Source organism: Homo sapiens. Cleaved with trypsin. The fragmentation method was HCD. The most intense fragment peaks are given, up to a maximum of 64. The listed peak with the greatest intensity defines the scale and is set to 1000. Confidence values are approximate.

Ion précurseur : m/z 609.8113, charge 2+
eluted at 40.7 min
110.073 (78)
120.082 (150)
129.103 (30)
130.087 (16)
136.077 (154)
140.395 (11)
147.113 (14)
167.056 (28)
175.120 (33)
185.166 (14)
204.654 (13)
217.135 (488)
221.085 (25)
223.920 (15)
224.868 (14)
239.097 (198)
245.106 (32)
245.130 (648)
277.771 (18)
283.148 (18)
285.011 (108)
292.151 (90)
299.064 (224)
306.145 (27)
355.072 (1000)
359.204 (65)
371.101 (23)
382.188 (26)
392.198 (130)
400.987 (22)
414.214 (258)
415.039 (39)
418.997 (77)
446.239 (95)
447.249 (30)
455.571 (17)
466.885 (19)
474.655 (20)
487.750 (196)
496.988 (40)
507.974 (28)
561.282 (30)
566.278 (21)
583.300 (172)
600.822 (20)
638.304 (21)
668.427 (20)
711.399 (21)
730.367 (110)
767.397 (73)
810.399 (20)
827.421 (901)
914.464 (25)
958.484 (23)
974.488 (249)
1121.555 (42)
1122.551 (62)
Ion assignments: y1 +R at 175.120, y3 +PS at 359.204, y4 +S at 446.239, y5 +H at 583.300, y5++ at 292.151, y6 +F at 730.367, y7 +P at 827.421, y7++ at 414.214, y8 +F at 974.488, y8++ at 487.750, y9 +F at 1121.555, y9++ at 561.282, b2 +PF at 245.130, b3 +F at 392.198, y5-NH3 at 566.278, y5-H2O++ at 283.148, y7-NH3 at 810.399, a2 at 217.135, internal PFH at 382.188, H immonium at 110.073, F immonium at 120.082
Candidates:
1. PFFPFHSPSR	almost certain, 99%
Mods: none; Calculated monoisotopic mass: 1217.5982 Da; Source protein: Alpha-crystallin B chain (CRYAB, P02511); Position in protein: 13-22; Organism: Homo sapiens; Neutral mass: 1217.608 Da